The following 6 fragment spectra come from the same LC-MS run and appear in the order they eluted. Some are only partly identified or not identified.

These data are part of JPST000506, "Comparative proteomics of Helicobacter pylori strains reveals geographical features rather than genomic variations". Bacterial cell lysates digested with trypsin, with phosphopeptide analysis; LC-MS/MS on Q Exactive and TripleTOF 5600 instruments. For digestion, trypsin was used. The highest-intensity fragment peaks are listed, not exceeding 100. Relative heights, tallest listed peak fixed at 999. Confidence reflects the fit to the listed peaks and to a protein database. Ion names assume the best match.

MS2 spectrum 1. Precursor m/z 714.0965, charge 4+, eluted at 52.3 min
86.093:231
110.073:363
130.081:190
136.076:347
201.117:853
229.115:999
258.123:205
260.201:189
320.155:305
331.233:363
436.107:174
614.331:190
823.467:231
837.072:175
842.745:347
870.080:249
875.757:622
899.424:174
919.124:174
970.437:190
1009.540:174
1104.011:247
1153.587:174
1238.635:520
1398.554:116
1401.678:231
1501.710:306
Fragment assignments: immonium H (110.07) | immonium Y (136.08) | b2 (229.12) | y2 (260.20) | y3 (331.23) | y7 (823.47) | y22+++ (842.75) | y23+++ (875.76) | y8 (1009.54) | y19++ (1104.01) | y10 (1238.64) | y11 (1401.68)
Peptide candidates: {"VEVGYVNAHGTSTHYNDWYESIALK": "good, 90%"}

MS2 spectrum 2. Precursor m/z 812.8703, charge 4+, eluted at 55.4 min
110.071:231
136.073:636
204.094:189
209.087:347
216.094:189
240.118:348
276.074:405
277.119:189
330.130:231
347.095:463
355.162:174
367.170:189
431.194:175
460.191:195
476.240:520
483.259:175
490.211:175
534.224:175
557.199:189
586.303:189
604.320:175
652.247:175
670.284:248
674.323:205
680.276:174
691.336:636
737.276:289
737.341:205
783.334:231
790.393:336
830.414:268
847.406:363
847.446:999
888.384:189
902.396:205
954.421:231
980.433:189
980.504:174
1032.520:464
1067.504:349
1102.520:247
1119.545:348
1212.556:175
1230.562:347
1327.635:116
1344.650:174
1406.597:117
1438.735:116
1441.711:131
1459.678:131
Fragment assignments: immonium H (110.07) | immonium Y (136.07) | b4 (460.19) | y4 (476.24) | b5-H2O (557.20) | y5-H2O (586.30) | y6-NH3 (674.32) | y6 (691.34) | y7 (790.39) | y8-NH3 (830.41) | b16++ (902.40) | y10 (1032.52) | y11-NH3 (1102.52) | y11 (1119.55) | y22++ (1212.56)
Peptide candidates: {"AC[Carbamidomethyl]DLDYSNGC[Carbamidomethyl]HLLGNLYYSGQGVSQNTNK": "good, 90%"}

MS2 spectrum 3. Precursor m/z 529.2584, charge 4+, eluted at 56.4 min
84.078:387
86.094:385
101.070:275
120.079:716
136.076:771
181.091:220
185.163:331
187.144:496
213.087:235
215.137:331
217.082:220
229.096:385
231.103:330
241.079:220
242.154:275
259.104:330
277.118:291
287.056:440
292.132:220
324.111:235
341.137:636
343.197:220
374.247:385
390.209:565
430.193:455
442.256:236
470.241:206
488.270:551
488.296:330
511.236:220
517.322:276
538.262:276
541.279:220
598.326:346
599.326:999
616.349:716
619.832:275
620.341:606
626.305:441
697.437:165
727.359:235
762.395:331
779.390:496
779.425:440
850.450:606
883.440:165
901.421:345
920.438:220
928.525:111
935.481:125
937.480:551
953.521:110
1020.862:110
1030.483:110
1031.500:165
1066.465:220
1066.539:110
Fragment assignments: immonium L/I (86.09) | immonium Q (101.07) | immonium F (120.08) | immonium Y (136.08) | a2 (187.14) | b2 (215.14) | int. ES (217.08) | int. NN (229.10) | int. EF (277.12) | int. YQ (292.13) | b3 (343.20) | y3 (374.25) | y6++ (390.21) | int. QTEA (430.19) | int. QNNL (470.24) | y4 (488.30) | y5-NH3 (599.33) | y5 (616.35) | b6-H2O (626.31) | y6-NH3 (762.40) | y6 (779.39) | y7 (850.45) | b8 (901.42) | y8-NH3 (920.44) | y8 (937.48) | b9-H2O (1030.48) | y9 (1066.54)
Peptide candidates: {"TLQTEAQEFESAYQNNLK": "good, 90%"}

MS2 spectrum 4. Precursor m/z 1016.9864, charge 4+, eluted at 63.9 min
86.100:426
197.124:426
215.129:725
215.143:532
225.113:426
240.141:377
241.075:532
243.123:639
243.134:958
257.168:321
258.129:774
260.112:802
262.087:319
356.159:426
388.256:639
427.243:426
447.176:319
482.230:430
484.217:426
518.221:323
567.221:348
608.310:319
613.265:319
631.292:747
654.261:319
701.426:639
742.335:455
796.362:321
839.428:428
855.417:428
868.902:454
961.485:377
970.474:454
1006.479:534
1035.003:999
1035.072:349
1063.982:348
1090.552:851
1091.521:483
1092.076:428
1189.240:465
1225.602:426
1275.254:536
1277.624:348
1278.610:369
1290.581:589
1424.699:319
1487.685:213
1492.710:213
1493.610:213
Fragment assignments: a2 (215.14) | b2 (243.13) | b3-H2O (356.16) | y3 (388.26) | b4-H2O (484.22) | b5-H2O (613.27) | y6 (701.43) | y8 (961.49) | y16++ (970.47) | y17++ (1035.00) | y9 (1090.55) | y18++ (1091.52)
Peptide candidates: {"ELMQEEIVHADENSEEIEYVSNEEKEEMLAEIQK": "tentative, 60%"}

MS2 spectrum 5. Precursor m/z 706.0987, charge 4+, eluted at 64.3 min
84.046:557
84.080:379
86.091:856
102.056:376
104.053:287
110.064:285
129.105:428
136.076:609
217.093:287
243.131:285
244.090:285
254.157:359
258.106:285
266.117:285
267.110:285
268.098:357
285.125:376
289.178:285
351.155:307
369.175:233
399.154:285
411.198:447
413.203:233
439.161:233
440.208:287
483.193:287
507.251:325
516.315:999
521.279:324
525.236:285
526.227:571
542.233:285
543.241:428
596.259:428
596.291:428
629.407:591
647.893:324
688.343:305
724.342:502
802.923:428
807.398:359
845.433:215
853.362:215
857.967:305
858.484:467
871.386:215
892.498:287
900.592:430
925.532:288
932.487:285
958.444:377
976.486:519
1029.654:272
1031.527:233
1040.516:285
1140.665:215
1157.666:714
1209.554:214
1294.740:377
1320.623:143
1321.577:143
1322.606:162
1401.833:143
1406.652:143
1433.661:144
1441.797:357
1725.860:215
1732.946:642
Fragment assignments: immonium E-H2O (84.05) | immonium K-NH3 (84.08) | a1 (102.06) | immonium M (104.05) | y1-H2O (129.11) | immonium Y (136.08) | b4-H2O (411.20) | y5 (516.32) | b5-H2O (525.24) | b5-NH3 (526.23) | b5 (543.24) | b6-H2O (596.26) | y6 (629.41) | b7-H2O (724.34) | y14++ (802.92) | b8-H2O (853.36) | y15-H2O++ (857.97) | b8 (871.39) | y16++ (932.49) | y18-H2O++ (1031.53) | y18++ (1040.52) | y11 (1157.67) | y12 (1294.74) | y13 (1441.80) | y15 (1732.95)
Peptide candidates: {"EGLENAQESMQYFHQETGLLLNAAK": "good, 90%"}

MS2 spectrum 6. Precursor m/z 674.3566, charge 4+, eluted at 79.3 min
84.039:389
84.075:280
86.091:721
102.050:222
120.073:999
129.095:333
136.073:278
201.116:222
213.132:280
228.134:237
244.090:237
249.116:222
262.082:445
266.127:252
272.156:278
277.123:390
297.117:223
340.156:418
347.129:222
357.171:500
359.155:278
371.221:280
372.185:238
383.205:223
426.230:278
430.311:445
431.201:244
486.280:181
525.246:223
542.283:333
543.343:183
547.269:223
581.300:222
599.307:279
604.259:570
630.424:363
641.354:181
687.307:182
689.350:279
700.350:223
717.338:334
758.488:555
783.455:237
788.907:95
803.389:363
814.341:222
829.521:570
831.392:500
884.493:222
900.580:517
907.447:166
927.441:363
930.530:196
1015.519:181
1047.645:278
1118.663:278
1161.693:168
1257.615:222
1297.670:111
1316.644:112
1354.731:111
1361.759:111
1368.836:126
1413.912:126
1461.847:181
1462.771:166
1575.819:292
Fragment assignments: b2 (262.08) | y4 (430.31) | y6 (630.42) | b6 (717.34) | y7 (758.49) | b7-NH3 (814.34) | y8 (829.52) | b7 (831.39) | b8-NH3 (927.44) | y10 (1047.65) | y11 (1118.66) | b11-NH3 (1316.64) | y13 (1361.76)
Peptide candidates: {"M[Oxidation]NLNDINLFELNEAFAAQSLAVLK": "speculative, 35%", "M[Oxidation]NLNDINLFELNEAFAAQSIAVLK": "speculative, 35%", "M[Oxidation]NINDINLFELNEAFAAQSIAVLK": "speculative, 20%"}
The I/L forms fit the peaks equally well.